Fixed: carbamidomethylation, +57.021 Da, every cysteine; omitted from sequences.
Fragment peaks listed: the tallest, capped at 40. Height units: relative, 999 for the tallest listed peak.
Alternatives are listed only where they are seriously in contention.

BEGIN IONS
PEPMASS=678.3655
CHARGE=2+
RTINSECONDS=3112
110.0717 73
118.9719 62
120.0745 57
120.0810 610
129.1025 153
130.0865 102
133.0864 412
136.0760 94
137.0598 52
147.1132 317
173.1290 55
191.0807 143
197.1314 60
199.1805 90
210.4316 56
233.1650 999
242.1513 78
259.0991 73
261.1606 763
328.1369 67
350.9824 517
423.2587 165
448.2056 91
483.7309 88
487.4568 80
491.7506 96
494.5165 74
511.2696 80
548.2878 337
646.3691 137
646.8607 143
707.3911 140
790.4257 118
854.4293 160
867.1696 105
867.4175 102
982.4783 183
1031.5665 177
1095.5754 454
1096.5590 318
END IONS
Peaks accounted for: y1 = 147.1132, y3 = 423.2587, y5 = 707.3911, y6 = 854.4293, y7 = 982.4783, y7^2 = 491.7506, y8 = 1095.5754, y8^2 = 548.2878, b2 = 261.1606, y1-18 = 129.1025, y1-17 = 130.0865, y6-64 = 790.4257, y8-64 = 1031.5665, a2 = 233.1650, precursor-64^2 = 646.3691, int(IQ) = 242.1513, immonium H = 110.0717, immonium F = 120.0810, immonium Y = 136.0760
Best hit: FLIQM(ox)FHYIK - 99%
Modified residues: oxidation on M5; Monoisotopic mass: 1354.7108 Da; Precursor error: +4.2 ppm; Matched intensity: 65%; Bonds covered: 6 of 9; Species: Homo sapiens; Precursor neutral mass: 1354.716 Da; Order taken from the database: F1-L2, F6-H7, Y8-I9

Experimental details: Species: Homo sapiens. Fragment ions were generated by HCD.